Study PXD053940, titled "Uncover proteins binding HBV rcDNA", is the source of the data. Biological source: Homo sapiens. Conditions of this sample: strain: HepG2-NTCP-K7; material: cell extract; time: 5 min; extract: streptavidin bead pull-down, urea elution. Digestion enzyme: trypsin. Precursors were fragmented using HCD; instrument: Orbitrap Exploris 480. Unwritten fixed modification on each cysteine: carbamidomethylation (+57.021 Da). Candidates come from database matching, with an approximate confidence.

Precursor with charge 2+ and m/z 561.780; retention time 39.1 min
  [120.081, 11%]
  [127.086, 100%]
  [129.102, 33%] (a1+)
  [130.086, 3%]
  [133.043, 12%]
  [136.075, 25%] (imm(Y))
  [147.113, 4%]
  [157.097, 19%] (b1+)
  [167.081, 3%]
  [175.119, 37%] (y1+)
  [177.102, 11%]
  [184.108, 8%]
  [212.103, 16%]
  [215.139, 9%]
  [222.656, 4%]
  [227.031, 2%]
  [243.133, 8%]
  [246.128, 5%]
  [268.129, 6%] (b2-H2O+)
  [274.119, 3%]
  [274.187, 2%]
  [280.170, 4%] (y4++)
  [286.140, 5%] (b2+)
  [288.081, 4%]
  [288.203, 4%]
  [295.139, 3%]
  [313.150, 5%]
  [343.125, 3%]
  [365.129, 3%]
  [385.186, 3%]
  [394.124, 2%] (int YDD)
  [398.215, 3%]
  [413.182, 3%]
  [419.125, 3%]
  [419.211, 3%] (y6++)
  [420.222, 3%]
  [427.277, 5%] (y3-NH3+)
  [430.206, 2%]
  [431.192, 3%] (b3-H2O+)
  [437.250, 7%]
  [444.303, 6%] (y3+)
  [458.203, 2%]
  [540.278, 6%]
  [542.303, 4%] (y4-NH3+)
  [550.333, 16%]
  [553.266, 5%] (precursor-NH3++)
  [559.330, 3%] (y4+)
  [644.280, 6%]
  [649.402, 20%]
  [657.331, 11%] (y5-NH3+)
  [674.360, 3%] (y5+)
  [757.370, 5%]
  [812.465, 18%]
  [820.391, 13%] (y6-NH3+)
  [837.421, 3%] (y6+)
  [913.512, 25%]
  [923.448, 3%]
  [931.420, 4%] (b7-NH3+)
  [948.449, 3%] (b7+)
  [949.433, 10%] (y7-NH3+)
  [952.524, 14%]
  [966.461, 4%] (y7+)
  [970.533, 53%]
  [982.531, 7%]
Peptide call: (carb)-LEYDDLRR
Match probability: 90%
Modified residues: carbamylation on the N-terminus
Formula: C47H75N15O17
Share of listed intensity explained: 33%
Bond coverage: 6 of 7
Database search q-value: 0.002
Protein: Desmoplakin (DSP, P15924)
Taxon: Homo sapiens